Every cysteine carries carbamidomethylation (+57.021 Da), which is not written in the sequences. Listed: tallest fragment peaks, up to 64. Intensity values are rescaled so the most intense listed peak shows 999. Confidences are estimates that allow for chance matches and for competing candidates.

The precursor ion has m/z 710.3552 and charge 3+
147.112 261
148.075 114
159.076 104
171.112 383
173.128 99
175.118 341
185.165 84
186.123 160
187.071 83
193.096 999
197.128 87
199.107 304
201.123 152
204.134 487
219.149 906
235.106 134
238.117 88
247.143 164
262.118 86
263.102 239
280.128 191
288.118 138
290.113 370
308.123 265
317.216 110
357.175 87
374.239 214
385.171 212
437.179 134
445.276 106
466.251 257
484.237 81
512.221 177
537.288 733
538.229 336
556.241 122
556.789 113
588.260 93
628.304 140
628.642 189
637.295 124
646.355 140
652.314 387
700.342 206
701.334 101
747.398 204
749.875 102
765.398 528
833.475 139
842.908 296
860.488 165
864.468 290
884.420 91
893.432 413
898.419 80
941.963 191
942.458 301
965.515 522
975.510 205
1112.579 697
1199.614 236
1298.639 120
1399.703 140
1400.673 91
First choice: FVPTGEVTGEHDLTSNAGLGK
Assignment confidence: confident
Formula: C92H145N25O33
Monoisotopic mass: 2128.0437 Da
Precursor error: +0.1 ppm
Intensity explained: 44%
Bonds covered: 15 of 20
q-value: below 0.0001
Source protein: UDP-Glucose-Pyrophosphorylase/Phosphoglucomutase (UGP/PGM, B7GE51)
Precursor neutral mass: 2128.044 Da
Residues the ladder does not order: F1-V2, T4-E6, G9-E10, S15-N16
Peaks accounted for:
147.112	y1
186.123	y2-H2O
204.134	y2
219.149	a2
247.143	b2
288.118	int TGE
317.216	y3
374.239	y4
385.171	int PTGE
445.276	y5
484.237	int PTGEV
556.789	y11^2
628.304	y19^3
628.642	y19^3+i
646.355	y7
700.342	y14^2
747.398	y8
749.875	y15^2
842.908	b16^2
860.488	y9
884.420	y18-H2O^2
893.432	y18^2
898.419	b18-NH3^2
941.963	y19^2
942.458	y19^2+i
975.510	y10
1112.579	y11
1298.639	y13
1399.703	y14

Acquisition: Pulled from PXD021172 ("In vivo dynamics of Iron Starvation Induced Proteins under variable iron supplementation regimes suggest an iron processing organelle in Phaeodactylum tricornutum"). The sample material stems from Phaeodactylum tricornutum. Conditions of this sample: material: cells. The sample was digested using trypsin. The peptides were measured on Q Exactive Plus.